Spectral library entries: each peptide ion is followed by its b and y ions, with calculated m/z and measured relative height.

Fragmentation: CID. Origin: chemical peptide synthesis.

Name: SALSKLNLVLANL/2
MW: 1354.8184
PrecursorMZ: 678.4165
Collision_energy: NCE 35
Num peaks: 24
246.145 14 y2
272.160 6 b3
317.182 11 y3
430.266 49 y4
463.787 6 b9 2+
487.287 6 b5
520.329 20 b10 2+
529.334 26 y5
542.840 11 y10 2+
555.848 17 b11 2+
599.382 11 y11 2+
600.372 17 b6
612.869 74 b12 2+
634.900 9 y12 2+
642.419 11 y6
714.414 14 b7
756.461 9 y7
827.499 40 b8
869.545 6 y8
926.567 100 b9
997.640 6 y9
1039.651 37 b10
1084.672 6 y10
1110.688 40 b11

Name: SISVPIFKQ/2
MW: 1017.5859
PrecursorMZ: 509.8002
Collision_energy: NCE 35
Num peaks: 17
147.076 1 y1
201.123 20 b2
275.171 7 y2
288.155 7 b3
316.692 4 y5 2+
387.224 15 b4
409.742 4 y7 2+
422.240 6 y3
436.766 4 b8 2+
466.284 2 y8 2+
535.324 4 y4
597.361 3 b6
632.377 100 y5
731.445 6 y6
744.429 2 b7
818.477 60 y7
872.524 11 b8

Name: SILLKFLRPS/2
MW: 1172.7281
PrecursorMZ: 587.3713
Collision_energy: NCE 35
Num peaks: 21
201.123 18 b2
203.103 9 y2
314.207 38 b3
359.204 13 y3
374.229 14 y6 2+
408.273 1 b7 2+
427.292 13 b4
430.771 9 y7 2+
472.288 28 y4
486.324 51 b8 2+
487.313 46 y8 2+
534.850 5 b9 2+
543.855 11 y9 2+
555.386 6 b5
619.356 100 y5
702.455 12 b6
747.451 82 y6
815.539 9 b7
860.535 33 y7
971.640 27 b8
973.619 16 y8

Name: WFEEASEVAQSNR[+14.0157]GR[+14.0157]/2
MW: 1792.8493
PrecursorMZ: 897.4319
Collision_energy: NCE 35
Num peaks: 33
334.155 13 b2
408.725 4 y7 2+
416.273 4 y3
458.260 26 y8 2+
463.198 10 b3
522.781 3 y9 2+
530.316 9 y4
566.297 4 y10 2+
592.240 10 b4
601.815 100 y11 2+
617.348 9 y5
663.277 9 b5
666.337 89 y12 2+
730.858 25 y13 2+
745.406 17 y6
750.309 15 b6
774.857 3 b13 2+
803.368 7 b14 2+
804.392 17 y14 2+
816.443 17 y7
879.352 83 b7
915.512 20 y8
978.420 10 b8
1044.554 2 y9
1049.457 8 b9
1131.587 6 y10
1177.516 4 b10
1202.624 3 y11
1331.666 3 y12
1378.591 2 b12
1548.708 11 b13
1605.729 18 b14
1607.777 2 y14

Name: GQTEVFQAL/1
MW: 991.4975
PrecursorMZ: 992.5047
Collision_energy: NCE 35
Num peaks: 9
416.178 1 b4
478.266 7 y4
515.246 9 b5
577.334 4 y5
662.314 14 b6
706.377 2 y6
790.373 38 b7
807.425 6 y7
861.410 100 b8

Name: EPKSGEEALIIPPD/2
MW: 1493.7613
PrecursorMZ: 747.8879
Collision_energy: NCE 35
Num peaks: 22
231.098 11 y2
328.150 100 y3
441.234 11 y4
442.230 2 b4
527.774 3 b10 2+
554.318 2 y5
584.316 2 b11 2+
628.294 3 b6
632.843 5 b12 2+
634.840 2 y12 2+
667.403 8 y6
681.369 50 b13 2+
683.367 6 y13 2+
738.440 20 y7
828.373 2 b8
867.482 2 y8
941.457 5 b9
1053.546 1 y10
1054.542 11 b10
1140.578 1 y11
1167.626 86 b11
1264.678 2 b12

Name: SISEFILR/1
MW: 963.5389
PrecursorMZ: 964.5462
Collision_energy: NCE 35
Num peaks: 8
288.203 4 y2
401.287 6 y3
417.198 5 b4
548.355 100 y4
564.266 12 b5
677.398 17 y5
764.430 9 y6
877.514 4 y7

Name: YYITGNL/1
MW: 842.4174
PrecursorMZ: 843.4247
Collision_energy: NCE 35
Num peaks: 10
246.145 4 y2
303.166 4 y3
327.134 25 b2
404.214 95 y4
440.218 27 b3
517.298 73 y5
541.266 49 b4
598.287 51 b5
680.361 4 y6
712.330 100 b6

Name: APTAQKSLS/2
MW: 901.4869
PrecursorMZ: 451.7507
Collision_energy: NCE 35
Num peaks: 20
169.097 13 b2
219.134 8 y2
270.145 9 b3
281.663 1 y5 2+
306.166 3 y3
317.182 2 y6 2+
341.182 13 b4
342.687 4 b7 2+
367.706 22 y7 2+
399.229 61 b8 2+
416.232 100 y8 2+
434.261 46 y4
469.241 29 b5
562.320 36 y5
597.336 9 b6
633.357 26 y6
684.367 12 b7
734.404 56 y7
797.452 26 b8
831.457 1 y8